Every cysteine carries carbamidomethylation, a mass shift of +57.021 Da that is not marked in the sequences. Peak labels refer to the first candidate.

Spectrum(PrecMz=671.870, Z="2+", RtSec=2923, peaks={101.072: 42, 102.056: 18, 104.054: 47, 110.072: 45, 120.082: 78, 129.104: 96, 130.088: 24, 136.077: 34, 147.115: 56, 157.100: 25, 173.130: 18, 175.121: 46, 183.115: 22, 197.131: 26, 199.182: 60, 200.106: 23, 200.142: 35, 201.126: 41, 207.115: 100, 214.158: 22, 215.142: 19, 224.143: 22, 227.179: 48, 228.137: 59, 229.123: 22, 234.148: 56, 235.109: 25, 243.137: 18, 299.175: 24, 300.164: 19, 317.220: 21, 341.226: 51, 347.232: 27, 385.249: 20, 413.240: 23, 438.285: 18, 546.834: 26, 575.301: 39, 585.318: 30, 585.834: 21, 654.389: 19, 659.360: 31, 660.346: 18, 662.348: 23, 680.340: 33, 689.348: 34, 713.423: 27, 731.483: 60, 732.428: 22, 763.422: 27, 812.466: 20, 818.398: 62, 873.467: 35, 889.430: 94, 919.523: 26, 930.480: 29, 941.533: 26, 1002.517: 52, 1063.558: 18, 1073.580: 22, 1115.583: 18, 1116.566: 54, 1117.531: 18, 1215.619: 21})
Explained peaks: 102.056 [Imm-E], 104.054 [Imm-M], 175.121 [y1], 199.182 [a2], 227.179 [b2], 299.175 [int NLA], 341.226 [b3], 575.301 [y5], 654.389 [b6], 689.348 [y6], 818.398 [y7], 889.430 [y8], 1002.517 [y9], 1116.566 [y10]
Candidate: LLNLAENPAMTR (almost certain)
Modifications: none; Molecular formula: C57H99N17O18S; Cleavages seen: 7 of 11; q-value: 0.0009; Source protein: Armadillo repeat-containing X-linked protein 3 (ARMCX3, Q9UH62); Residues: 267-278; Organism: Homo sapiens; Precursor neutral mass: 1341.725 Da; Specificity: one end was not made by the enzyme; Residues whose order the peaks leave open: P8-T11

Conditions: The biological material was derived from Homo sapiens. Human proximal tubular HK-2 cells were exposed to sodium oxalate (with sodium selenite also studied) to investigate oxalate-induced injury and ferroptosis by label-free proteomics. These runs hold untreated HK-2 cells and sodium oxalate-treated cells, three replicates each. Conditions of this sample: strain: HK-2; material: cells. The peptides result from digestion with trypsin. Fragment spectra were generated by HCD and measured on Q Exactive.